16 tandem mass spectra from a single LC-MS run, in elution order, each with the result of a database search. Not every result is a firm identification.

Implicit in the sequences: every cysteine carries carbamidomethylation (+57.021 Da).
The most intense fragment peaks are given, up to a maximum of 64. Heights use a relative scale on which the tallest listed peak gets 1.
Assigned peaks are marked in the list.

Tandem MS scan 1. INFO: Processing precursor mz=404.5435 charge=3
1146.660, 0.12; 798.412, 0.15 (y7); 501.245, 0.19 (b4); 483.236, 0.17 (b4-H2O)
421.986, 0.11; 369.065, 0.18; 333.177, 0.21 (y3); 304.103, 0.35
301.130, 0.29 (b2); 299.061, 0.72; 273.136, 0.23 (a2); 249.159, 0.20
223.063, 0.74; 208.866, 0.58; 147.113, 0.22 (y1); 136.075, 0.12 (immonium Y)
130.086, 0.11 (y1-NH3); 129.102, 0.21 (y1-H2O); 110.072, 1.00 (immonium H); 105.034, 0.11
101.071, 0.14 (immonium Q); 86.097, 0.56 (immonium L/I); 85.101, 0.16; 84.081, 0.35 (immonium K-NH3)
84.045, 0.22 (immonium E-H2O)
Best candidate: HYISLQHGEK (prob. 95%)
Elemental formula: C54H82N16O16 | Theoretical neutral mass: 1210.6095 Da | Matched intensity: 56%

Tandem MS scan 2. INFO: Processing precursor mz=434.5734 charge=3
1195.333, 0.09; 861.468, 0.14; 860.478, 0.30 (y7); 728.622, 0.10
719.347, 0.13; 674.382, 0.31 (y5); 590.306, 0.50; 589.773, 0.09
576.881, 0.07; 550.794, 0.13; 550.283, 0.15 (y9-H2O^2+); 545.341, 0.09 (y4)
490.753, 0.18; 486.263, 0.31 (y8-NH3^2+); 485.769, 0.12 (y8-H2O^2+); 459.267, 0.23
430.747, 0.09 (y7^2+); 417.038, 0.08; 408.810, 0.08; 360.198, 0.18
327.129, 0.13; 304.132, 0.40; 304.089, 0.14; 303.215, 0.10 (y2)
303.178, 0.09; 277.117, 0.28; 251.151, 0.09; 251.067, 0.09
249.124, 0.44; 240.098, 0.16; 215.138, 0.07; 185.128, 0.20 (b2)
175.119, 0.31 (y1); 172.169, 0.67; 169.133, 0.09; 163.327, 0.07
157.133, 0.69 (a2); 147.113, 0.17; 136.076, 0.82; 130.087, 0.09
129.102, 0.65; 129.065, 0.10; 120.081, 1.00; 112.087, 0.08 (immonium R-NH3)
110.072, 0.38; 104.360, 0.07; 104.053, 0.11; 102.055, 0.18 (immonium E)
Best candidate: ALEQSVEELKR (prob. 90%)
Elemental formula: C55H96N16O20 | Theoretical neutral mass: 1300.6987 Da | Matched intensity: 27%

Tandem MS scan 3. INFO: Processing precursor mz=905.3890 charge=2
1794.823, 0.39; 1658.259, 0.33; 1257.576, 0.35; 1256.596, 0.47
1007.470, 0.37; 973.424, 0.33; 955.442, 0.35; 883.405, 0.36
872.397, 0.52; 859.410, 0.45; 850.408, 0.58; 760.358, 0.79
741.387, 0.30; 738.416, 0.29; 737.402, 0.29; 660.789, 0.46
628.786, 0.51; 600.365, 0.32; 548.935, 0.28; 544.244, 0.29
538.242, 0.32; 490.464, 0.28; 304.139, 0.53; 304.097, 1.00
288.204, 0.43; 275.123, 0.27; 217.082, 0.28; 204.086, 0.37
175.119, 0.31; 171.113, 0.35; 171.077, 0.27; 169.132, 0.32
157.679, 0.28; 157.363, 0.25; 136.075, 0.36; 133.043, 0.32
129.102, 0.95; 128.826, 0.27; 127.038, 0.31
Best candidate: unknown

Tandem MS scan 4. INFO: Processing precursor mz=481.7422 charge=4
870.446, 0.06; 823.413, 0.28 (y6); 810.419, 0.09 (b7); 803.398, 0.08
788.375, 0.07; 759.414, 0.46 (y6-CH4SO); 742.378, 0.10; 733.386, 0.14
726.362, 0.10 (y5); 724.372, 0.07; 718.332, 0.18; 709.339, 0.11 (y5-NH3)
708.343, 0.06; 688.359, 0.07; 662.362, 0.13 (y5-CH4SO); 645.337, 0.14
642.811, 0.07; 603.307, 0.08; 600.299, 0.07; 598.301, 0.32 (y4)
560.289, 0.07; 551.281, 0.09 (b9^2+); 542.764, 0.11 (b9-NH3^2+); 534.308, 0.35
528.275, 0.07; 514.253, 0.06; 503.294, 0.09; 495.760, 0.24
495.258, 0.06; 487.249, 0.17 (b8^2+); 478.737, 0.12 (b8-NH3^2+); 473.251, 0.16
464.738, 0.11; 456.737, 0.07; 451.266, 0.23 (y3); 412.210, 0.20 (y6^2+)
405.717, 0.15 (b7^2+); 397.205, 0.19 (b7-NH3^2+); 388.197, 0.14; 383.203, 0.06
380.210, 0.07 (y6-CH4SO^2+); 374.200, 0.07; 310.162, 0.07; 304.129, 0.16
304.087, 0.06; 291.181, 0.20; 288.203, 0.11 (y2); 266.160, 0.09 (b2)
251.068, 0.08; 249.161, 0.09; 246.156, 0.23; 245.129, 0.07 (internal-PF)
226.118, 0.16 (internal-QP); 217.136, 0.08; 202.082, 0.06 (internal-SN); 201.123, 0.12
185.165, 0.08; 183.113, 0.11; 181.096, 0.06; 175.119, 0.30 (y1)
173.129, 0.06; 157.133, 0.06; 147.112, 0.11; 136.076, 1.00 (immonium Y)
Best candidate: HKPFVSNYQPQM[+15.9949]YIR (prob. 99%)
Elemental formula: C88H130N24O23S | Theoretical neutral mass: 1922.9461 Da | Matched intensity: 52%

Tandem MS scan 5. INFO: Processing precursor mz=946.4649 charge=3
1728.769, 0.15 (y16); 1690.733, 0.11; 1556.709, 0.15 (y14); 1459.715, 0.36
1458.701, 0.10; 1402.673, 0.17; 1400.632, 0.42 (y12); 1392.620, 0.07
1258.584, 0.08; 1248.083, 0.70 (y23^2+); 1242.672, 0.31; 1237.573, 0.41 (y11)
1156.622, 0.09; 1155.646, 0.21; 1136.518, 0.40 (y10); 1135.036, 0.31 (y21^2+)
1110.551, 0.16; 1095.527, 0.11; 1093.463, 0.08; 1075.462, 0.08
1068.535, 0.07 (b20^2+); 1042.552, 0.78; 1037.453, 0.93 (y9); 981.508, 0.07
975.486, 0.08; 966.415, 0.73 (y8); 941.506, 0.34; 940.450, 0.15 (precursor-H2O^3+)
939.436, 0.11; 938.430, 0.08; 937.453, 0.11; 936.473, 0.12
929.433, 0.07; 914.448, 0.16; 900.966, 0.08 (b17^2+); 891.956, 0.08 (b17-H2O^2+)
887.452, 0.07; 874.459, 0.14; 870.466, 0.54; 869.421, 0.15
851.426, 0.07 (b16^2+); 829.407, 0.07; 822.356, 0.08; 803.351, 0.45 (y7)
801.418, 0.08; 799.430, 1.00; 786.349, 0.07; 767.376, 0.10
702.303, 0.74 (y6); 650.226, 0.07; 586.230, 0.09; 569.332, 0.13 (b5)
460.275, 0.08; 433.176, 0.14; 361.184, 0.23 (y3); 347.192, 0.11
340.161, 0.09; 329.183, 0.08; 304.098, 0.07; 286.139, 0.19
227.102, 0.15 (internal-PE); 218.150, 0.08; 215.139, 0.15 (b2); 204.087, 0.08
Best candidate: TLKPEPVSEKGDGVYTVAYTPEDEGR (prob. 99%)
Elemental formula: C124H193N31O45 | Theoretical neutral mass: 2836.3767 Da | Matched intensity: 47%

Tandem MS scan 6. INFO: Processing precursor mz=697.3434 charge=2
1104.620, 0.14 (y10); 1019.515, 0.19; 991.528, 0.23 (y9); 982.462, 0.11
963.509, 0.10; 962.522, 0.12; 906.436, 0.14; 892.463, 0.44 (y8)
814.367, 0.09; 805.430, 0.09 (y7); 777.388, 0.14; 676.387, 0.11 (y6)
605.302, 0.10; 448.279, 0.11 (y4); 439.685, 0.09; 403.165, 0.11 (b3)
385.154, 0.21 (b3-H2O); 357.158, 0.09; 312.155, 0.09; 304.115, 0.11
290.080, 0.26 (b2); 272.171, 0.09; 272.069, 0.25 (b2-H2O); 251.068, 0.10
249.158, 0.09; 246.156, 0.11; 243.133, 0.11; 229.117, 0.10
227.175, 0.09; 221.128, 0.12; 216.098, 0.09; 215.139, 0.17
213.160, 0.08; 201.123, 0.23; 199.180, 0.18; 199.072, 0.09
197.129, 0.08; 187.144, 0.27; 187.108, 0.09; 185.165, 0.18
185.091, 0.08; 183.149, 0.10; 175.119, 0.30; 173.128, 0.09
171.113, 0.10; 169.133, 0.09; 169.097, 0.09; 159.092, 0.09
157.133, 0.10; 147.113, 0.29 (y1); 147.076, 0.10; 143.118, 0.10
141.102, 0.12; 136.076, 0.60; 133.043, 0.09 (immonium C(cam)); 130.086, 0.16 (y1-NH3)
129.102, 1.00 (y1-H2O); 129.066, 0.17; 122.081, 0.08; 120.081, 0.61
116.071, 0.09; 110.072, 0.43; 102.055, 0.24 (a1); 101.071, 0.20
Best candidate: ECLVSEDISTLK (prob. 90%)
Elemental formula: C58H100N14O23S | Theoretical neutral mass: 1392.6806 Da | Matched intensity: 34%

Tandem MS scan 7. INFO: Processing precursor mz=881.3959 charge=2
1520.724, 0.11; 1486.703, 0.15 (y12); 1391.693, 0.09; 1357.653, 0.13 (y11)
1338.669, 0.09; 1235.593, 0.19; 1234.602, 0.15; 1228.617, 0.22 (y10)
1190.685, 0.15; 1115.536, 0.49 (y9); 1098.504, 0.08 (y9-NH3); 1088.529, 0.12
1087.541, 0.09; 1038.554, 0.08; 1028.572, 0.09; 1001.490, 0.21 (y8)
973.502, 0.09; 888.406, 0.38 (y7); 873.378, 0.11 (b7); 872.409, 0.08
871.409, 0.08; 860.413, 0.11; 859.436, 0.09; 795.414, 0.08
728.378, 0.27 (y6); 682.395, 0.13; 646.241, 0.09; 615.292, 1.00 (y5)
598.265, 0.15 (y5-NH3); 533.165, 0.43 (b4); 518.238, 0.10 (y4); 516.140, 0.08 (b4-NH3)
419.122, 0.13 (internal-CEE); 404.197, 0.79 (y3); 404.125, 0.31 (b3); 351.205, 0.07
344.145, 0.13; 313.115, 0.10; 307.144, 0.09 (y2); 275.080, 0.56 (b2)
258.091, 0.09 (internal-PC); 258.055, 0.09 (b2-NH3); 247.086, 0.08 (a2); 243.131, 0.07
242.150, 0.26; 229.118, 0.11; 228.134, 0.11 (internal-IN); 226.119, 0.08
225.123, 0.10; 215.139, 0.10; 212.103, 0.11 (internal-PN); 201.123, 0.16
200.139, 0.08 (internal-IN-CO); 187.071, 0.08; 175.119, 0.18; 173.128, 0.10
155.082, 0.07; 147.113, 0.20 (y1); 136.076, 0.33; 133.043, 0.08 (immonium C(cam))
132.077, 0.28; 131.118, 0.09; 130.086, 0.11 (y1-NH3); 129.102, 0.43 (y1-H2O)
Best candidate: NCEEINLCLPNPCK isolated at M+1 (prob. 90%)
Elemental formula: C71H117N21O25S3 | Theoretical neutral mass: 1759.7692 Da | Matched intensity: 63%

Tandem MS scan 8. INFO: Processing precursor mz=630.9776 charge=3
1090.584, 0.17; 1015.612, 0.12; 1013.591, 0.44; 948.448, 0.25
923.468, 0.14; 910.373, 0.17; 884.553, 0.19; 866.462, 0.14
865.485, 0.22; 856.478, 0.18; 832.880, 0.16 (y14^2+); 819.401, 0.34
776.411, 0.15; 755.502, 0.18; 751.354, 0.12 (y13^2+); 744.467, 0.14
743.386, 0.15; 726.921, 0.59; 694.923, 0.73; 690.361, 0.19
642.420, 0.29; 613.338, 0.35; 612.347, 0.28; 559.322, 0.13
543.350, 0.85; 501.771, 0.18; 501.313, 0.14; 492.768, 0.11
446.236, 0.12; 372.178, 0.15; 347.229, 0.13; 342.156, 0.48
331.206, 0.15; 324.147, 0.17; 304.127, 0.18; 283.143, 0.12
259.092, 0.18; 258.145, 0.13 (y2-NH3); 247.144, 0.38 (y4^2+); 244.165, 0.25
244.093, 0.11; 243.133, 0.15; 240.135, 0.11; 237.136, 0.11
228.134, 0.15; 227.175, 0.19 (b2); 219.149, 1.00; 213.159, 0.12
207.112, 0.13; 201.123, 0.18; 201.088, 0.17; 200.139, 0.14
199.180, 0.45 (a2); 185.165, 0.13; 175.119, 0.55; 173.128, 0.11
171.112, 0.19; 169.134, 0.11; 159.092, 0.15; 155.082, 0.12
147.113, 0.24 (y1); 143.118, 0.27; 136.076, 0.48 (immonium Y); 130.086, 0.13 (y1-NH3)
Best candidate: ILYFESEKDMAAFAQK (prob. 35%)
Apparently also in the isolation window: FVEEIVPVTVK [z=2] - 347.23 -> y3, 543.35 -> y5, 642.42 -> y6, 755.50 -> y7, 1013.59 -> y9

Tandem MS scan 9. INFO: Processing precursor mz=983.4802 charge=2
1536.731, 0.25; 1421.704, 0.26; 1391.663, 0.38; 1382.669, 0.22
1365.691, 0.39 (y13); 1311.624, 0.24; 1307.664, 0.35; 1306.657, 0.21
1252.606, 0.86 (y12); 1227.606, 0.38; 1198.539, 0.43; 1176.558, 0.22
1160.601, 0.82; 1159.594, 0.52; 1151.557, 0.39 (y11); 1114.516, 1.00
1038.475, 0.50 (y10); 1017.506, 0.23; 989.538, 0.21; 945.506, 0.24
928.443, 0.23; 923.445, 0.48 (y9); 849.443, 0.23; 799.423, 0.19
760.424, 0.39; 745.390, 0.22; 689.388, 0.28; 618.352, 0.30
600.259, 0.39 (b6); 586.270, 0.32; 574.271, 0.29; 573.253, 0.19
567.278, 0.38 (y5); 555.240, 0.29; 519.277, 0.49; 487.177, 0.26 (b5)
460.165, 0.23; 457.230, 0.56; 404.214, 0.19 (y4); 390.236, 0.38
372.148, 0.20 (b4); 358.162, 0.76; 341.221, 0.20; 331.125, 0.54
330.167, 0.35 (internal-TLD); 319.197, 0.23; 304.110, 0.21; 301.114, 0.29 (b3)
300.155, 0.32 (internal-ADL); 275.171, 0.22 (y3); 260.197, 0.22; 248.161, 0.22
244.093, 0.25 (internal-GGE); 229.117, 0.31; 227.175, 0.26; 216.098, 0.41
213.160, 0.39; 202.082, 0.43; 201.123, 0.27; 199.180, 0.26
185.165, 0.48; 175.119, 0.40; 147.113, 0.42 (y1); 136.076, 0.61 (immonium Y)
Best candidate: DGQADLITLDGGEIYEAGK isolated at M+1 (prob. 90%)
Elemental formula: C84H133N21O33 | Theoretical neutral mass: 1963.9375 Da | Matched intensity: 29%

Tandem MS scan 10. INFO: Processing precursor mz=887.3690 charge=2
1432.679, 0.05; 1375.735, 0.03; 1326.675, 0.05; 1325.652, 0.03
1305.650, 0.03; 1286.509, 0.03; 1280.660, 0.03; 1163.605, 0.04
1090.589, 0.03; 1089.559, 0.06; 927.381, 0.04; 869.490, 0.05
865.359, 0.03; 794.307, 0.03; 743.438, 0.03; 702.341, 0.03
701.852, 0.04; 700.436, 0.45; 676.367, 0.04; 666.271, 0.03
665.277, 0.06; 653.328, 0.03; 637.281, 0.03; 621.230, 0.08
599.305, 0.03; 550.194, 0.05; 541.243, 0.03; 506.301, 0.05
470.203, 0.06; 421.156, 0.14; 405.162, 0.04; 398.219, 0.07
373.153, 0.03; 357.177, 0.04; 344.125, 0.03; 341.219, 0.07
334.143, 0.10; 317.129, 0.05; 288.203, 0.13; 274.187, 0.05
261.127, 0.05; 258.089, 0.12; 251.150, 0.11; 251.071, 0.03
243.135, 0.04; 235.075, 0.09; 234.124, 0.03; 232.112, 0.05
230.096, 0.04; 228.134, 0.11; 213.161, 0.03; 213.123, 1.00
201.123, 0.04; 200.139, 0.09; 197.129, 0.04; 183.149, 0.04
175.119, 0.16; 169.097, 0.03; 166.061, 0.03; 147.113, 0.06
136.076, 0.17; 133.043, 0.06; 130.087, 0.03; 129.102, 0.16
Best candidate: unidentified

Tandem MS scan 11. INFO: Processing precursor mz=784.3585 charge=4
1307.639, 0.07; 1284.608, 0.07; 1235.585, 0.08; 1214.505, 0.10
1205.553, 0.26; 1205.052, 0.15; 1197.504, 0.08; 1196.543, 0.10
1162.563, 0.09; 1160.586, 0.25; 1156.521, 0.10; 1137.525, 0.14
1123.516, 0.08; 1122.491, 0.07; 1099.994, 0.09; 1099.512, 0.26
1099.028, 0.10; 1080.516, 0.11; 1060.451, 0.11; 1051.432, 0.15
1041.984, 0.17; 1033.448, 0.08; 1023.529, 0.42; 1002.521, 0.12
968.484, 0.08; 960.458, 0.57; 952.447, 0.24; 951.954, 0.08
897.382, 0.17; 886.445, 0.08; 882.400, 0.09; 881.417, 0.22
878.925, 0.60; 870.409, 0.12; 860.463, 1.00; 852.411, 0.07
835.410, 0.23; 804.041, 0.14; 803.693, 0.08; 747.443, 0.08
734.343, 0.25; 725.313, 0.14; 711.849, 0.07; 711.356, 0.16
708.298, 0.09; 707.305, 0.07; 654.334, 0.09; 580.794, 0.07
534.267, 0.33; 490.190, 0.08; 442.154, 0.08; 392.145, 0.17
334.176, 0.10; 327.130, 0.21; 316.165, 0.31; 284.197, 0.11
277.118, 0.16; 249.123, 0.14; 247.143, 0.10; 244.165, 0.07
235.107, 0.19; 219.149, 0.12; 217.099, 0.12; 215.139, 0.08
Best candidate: unassigned

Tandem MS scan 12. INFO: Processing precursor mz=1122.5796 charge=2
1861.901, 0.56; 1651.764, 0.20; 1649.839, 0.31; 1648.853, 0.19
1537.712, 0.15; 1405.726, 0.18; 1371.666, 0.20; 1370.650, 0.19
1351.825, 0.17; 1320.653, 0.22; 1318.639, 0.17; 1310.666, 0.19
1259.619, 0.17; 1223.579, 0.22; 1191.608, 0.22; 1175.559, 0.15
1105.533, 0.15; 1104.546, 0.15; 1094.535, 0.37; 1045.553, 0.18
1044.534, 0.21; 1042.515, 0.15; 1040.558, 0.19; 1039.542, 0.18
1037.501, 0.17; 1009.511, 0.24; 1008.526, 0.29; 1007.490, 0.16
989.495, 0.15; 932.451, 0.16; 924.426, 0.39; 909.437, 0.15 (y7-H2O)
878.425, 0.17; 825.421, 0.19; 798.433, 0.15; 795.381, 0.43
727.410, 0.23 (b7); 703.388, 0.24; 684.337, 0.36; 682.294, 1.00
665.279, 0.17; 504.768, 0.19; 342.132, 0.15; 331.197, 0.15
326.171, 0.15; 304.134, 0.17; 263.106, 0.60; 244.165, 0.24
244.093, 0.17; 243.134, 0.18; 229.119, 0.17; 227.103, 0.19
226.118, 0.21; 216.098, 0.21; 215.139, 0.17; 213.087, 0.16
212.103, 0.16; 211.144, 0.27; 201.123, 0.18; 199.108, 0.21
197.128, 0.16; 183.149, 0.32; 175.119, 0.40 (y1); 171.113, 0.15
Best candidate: TDVAVQIISNLYHNFPEQR (prob. 30%)

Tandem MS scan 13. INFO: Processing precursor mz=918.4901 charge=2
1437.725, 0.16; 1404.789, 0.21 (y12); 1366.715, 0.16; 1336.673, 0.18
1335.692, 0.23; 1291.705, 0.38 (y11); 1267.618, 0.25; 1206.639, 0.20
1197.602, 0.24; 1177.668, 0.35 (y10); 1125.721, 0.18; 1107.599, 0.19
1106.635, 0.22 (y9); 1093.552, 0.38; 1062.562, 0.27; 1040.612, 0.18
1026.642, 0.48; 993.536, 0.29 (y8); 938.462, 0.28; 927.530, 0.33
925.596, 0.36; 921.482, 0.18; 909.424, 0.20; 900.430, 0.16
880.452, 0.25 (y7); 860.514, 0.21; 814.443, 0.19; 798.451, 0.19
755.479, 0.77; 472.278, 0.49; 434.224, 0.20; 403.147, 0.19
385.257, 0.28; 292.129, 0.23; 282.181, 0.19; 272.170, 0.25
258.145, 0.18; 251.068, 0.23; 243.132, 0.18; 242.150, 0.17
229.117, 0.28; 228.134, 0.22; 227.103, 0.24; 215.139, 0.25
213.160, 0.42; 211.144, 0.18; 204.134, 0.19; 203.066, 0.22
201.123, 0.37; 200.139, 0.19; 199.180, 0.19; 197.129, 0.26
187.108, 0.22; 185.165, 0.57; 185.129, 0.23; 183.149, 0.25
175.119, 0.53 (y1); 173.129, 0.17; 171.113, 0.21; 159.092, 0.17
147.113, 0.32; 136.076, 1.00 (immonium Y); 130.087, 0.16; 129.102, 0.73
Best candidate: MNSVINAIIDQYSVIR (prob. 80%)

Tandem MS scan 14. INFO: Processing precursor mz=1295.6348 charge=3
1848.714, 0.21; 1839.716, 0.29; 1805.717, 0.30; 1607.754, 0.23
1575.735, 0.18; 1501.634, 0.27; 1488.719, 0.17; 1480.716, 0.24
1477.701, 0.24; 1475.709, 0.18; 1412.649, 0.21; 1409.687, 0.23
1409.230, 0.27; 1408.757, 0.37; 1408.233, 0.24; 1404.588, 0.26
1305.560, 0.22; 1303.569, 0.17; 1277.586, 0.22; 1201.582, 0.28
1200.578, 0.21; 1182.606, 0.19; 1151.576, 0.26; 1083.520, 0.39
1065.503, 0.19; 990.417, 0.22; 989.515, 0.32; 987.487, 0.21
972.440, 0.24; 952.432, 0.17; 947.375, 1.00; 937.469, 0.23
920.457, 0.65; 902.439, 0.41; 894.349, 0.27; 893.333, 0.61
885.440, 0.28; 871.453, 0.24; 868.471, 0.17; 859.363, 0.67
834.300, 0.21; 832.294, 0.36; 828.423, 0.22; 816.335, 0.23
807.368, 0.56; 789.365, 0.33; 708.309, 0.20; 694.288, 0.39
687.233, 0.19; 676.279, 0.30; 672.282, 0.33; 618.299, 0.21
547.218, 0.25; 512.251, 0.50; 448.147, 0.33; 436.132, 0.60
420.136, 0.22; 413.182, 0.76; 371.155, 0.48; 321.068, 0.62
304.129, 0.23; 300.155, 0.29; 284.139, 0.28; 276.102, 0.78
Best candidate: unassigned

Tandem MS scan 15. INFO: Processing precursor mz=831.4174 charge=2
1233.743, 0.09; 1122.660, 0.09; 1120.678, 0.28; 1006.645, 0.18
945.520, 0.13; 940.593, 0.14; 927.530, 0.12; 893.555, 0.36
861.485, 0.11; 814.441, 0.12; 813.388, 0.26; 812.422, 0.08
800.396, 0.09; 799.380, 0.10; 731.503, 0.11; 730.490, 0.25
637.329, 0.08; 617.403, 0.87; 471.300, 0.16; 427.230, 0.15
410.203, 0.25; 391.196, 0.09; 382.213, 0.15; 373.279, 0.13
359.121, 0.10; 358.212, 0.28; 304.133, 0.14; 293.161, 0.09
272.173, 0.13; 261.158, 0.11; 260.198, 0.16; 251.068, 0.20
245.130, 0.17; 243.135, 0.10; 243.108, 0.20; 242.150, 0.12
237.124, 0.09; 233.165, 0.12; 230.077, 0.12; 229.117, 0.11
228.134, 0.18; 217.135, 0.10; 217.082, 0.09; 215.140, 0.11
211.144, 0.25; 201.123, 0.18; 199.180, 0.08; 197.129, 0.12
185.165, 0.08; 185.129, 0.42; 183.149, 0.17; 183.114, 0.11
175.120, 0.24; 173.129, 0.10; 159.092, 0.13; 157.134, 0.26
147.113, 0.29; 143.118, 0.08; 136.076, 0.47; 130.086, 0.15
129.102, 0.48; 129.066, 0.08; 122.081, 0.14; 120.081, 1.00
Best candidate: no confident match
Part of the spectrum fits: IAAGNLNLYLPFLLK [z=2] - 147.11 -> y1, 185.13 -> b2, 260.20 -> y2, 373.28 -> y3, 427.23 -> b5, 617.40 -> y5, 730.49 -> y6, 893.56 -> y7, 1120.68 -> y9

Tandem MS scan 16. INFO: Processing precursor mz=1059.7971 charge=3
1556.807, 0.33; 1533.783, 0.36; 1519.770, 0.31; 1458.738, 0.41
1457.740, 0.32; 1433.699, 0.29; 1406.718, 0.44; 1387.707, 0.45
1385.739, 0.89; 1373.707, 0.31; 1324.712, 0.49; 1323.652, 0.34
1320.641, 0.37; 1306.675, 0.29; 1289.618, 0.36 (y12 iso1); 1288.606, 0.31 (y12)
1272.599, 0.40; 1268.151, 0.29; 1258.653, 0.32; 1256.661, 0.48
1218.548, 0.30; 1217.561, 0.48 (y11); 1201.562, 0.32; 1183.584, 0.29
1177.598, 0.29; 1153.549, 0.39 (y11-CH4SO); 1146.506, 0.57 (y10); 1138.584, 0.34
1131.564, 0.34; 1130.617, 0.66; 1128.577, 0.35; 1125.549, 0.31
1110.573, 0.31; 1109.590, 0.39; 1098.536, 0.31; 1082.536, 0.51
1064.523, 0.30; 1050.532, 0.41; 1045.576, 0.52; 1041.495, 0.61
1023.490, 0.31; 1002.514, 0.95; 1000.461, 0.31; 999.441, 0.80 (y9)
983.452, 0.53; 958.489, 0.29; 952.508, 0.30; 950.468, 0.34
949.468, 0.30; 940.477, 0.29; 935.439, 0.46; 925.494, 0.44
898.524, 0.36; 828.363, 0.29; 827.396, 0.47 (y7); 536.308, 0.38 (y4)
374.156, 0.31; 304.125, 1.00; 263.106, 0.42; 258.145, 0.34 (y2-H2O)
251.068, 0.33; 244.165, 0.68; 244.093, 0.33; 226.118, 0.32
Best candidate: MEDVEEFFNLASNEAYAAFGDGSM[+15.9949]FIEK (prob. 60%)

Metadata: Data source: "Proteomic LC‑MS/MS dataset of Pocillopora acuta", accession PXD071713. The sample was prepared from Pocillopora acuta. The study asks which coral proteins change at the onset of metamorphosis, from swimming planula to the metamorphosis-committed settler (stage 4). Pools of larvae from distinct brooding Pocillopora acuta parent colonies were sampled at both stages to consider maternal carry-over effects. Protein digestion was performed with trypsin. Instrument and fragmentation method: Q Exactive HF, HCD.